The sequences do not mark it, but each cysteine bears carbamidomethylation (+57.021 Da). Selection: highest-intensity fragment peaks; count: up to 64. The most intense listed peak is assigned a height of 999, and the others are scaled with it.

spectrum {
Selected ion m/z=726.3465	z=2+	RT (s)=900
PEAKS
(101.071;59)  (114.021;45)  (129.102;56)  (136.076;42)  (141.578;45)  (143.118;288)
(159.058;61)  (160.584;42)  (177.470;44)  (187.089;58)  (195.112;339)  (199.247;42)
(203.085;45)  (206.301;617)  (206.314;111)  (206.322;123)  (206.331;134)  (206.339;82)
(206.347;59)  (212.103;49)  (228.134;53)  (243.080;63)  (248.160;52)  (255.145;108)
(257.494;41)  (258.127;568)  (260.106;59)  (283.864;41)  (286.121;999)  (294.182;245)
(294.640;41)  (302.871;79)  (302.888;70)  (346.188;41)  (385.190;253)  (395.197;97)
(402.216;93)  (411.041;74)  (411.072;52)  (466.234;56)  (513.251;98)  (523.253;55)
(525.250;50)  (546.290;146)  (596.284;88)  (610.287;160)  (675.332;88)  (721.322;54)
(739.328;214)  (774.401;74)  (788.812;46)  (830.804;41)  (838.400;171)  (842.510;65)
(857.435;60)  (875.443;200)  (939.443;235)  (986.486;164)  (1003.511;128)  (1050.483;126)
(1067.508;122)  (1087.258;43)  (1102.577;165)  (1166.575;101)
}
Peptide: (+26)-VCVQTVESGAM(ox)TK, 90%
Modifications: an acetaldehyde adduct on the N-terminus and oxidation on M11; Monoisotopic mass: 1450.6796 Da; Bonds covered: 10 of 12; Measured neutral mass: 1450.678 Da
Annotation: 101.071 -> Q immonium; 129.102 -> y1-18; 228.134 -> int. VQ; 248.160 -> y2; 258.127 -> a2; 260.106 -> int. CV; 286.121 -> b2; 385.190 -> b3; 395.197 -> y3; 466.234 -> y4; 513.251 -> b4; 523.253 -> y5; 525.250 -> y10-18(2+); 546.290 -> y6-64; 596.284 -> b5-18; 610.287 -> y6; 675.332 -> y7-64; 721.322 -> y7-18; 739.328 -> y7; 774.401 -> y8-64; 838.400 -> y8; 875.443 -> y9-64; 939.443 -> y9; 1003.511 -> y10-64; 1050.483 -> y10-17; 1067.508 -> y10; 1102.577 -> y11-64; 1166.575 -> y11

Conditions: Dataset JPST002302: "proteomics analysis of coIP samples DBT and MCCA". The sample was obtained from Mus musculus. Conditions of this sample: treatment: IgG control pull-down. The peptides come from proteins digested with trypsin. The measurements used Q Exactive as the mass spectrometer and HCD for fragmentation.